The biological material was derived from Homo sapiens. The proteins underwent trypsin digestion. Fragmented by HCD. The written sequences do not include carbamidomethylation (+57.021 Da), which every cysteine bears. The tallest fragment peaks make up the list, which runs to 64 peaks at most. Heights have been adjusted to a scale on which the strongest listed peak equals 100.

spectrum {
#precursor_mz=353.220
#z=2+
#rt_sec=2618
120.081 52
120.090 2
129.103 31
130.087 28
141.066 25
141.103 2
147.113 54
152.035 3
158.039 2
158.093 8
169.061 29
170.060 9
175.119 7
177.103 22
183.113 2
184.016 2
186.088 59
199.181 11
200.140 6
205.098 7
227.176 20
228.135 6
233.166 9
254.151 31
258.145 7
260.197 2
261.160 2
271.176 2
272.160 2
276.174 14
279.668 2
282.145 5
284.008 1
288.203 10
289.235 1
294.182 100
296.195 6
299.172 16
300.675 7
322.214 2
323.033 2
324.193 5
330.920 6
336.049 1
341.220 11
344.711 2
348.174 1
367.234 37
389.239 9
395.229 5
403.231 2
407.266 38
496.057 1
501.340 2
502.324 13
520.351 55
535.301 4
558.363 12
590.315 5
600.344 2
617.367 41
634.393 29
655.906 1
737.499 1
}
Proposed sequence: ANLLFK
Conf.: 0.60
Alternative assignments: ANIIFK (prob. 0.35)
Precursor neutral mass: 704.425 Da
Annotated peaks, assuming the first: 294.182 y2 | 186.088 b2 | 520.351 y4 | 147.113 y1 | 120.081 immonium F | 617.367 y5-NH3 | 407.266 y3 | 129.103 y1-H2O | 169.061 b2-NH3 | 634.393 y5 | 130.087 y1-NH3 | 227.176 LL internal | 299.172 b3 | 276.174 y2-H2O | 199.181 LL-CO internal | 341.220 NLL internal | 233.166 LF-CO internal | 158.093 a2 | 200.140 NL-CO internal | 228.135 NL internal | 282.145 b3-NH3 | 395.229 b4-NH3 | 261.160 LF internal | 271.176 a3